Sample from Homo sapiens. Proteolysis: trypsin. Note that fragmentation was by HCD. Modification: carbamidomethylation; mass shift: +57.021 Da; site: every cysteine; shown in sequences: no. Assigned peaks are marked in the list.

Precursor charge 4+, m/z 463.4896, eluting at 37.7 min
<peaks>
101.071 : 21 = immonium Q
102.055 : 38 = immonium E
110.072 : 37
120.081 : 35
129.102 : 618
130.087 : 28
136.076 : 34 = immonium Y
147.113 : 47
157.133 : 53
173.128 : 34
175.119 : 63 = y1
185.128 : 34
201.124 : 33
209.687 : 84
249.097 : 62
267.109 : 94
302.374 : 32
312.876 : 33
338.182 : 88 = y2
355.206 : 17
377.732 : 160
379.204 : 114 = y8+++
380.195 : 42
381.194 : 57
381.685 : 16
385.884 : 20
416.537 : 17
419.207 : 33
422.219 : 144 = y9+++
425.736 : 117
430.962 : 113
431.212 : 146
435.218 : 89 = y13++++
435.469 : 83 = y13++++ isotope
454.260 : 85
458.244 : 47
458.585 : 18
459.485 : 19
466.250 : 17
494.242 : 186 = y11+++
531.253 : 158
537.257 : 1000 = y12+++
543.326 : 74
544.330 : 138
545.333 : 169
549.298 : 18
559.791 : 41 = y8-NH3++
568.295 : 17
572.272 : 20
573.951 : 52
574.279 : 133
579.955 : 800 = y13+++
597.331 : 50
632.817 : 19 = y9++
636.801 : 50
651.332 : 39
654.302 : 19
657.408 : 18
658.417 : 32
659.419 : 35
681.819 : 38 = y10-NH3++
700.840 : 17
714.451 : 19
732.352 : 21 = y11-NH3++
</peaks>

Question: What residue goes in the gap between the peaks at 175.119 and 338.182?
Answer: Peak-to-peak difference 163.063; matches tyrosine (Y), residue mass 163.063.

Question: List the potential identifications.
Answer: IKETDEQRLRDEYR
Probability: 0.90